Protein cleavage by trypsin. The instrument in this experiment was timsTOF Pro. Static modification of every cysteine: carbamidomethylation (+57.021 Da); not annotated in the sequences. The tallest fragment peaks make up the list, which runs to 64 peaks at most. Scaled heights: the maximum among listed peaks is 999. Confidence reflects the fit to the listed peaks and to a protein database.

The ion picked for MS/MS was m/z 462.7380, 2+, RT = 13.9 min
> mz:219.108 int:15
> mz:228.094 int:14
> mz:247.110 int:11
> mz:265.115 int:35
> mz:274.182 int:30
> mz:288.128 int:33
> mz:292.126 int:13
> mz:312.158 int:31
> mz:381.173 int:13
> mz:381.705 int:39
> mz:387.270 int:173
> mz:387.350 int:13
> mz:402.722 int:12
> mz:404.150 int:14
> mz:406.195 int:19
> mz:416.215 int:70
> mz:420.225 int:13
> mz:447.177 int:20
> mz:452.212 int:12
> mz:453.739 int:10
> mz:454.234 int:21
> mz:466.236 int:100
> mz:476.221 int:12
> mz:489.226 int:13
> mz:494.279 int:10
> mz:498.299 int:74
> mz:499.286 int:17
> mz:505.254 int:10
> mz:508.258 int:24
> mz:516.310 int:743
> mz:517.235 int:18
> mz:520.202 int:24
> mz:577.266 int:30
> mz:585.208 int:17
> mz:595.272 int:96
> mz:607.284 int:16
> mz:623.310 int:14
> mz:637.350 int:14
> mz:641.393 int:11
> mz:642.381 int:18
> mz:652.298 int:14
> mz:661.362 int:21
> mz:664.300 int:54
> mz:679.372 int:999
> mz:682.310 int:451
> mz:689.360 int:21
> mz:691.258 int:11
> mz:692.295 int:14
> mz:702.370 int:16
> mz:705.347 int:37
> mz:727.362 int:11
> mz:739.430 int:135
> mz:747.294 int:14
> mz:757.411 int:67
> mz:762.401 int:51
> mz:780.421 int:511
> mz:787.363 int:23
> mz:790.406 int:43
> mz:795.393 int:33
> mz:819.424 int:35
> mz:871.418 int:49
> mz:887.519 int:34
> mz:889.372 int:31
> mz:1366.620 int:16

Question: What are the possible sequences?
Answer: GSTYEIVR
Reliability: 99%

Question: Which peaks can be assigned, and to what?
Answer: 228.094 b3-H2O, 265.115 int TY, 274.182 y2, 381.705 y6-H2O++, 387.270 y3, 406.195 int YEI, 453.739 p-H2O++, 454.234 p-NH3++, 498.299 y4-H2O, 499.286 y4-NH3, 516.310 y4, 520.202 b5-H2O, 661.362 y5-H2O, 679.372 y5, 762.401 y6-H2O, 780.421 y6